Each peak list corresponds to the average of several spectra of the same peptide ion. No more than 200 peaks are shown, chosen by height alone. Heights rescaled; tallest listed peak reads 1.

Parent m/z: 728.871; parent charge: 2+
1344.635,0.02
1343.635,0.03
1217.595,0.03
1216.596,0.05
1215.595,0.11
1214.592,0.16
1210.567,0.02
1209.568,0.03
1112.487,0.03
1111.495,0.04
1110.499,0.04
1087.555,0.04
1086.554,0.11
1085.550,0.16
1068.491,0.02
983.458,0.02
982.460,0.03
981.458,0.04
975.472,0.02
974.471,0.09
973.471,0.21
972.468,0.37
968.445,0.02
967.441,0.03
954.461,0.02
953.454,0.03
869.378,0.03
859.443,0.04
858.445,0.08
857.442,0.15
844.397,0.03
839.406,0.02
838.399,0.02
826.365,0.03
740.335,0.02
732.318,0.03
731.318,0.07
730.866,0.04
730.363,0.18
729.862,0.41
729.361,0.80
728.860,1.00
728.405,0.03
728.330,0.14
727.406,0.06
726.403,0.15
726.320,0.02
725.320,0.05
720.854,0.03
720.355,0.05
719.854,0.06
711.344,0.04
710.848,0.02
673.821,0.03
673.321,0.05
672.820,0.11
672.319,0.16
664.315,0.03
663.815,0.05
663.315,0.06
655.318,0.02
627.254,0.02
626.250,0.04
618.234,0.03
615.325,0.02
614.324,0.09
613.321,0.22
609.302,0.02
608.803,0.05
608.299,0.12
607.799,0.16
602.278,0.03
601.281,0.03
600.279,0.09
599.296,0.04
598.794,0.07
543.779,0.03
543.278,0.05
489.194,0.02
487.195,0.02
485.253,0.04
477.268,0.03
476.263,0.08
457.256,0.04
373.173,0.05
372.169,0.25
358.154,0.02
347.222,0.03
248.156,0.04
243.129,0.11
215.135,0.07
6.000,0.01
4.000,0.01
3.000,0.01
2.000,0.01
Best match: LEEIDMLHEVTK
Estimated confidence: high
Runners-up: none in contention
Molecular formula: C63H105N15O22S; Calculated monoisotopic mass: 1455.7279 Da; Explained intensity: 92%; Bonds covered: 10 of 11; Stretches of unproven order: T11-K12
Peak labels: 728.860 -> precursor++ | 729.361 -> precursor++ 13C | 729.862 -> precursor++ 13C2 | 972.468 -> y(8) | 372.169 -> b(3) | 613.321 -> y(5) | 973.471 -> y(8) 13C | 730.363 -> precursor++ 13C3 | 607.799 -> y(10)++ | 1085.550 -> y(9) | 1214.592 -> y(10) | 672.319 -> y(11)++ | 726.403 -> y(6) | 857.442 -> y(7) | 608.299 -> y(10)++ 13C | 243.129 -> b(2) | 1215.595 -> y(10) 13C | 672.820 -> y(11)++ 13C | 1086.554 -> y(9) 13C | 974.471 -> y(8) 13C2 | 600.279 -> b(5) | 614.324 -> y(5) 13C | 476.263 -> y(4) | 858.445 -> y(7) 13C | 598.794 -> y(10)-H2O++ | 731.318 -> b(6) | 215.135 -> a(2) | 727.406 -> y(6) 13C | 663.315 -> y(11)-H2O++ | 719.854 -> precursor-H2O++ | 373.173 -> b(3) 13C | 663.815 -> y(11)-H2O++ 13C | 673.321 -> y(11)++ 13C2 | 720.355 -> precursor-H2O++ 13C | 1216.596 -> y(10) 13C2 | 608.803 -> y(10)++ 13C2 | 543.278 -> y(9)++ | 599.296 -> y(10)-H2O++ 13C | 485.253 -> b(4) | 457.256 -> a(4) | 248.156 -> y(2) | 1087.555 -> y(9) 13C2 | 859.443 -> y(7) 13C2 | 1110.499 -> b(9) | 1111.495 -> b(9) 13C | 981.458 -> b(8) | 543.779 -> y(9)++ 13C | 844.397 -> b(7) | 347.222 -> y(3) | 1209.568 -> b(10) | 720.854 -> precursor-H2O++ 13C2 | 477.268 -> y(4) 13C | 1112.487 -> b(9) 13C2 | 1343.635 -> y(11) | 664.315 -> y(11)-H2O++ 13C2 | 953.454 -> a(8) | 732.318 -> b(6) 13C | 728.405 -> y(6) 13C2 | 982.460 -> b(8) 13C | 1217.595 -> y(10) 13C3 | 673.821 -> y(11)++ 13C3 | 601.281 -> b(5) 13C | 1210.567 -> b(10) 13C | 487.195 -> int. EEID | 358.154 -> int. EID | 954.461 -> a(8) 13C | 975.472 -> y(8) 13C3 | 489.194 -> int. EIDM | 609.302 -> y(10)++ 13C3 | 615.325 -> y(5) 13C2 | 1344.635 -> y(11) 13C | 983.458 -> b(8) 13C2

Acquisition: The sample comes from Zea mays. Fragmentation = CID.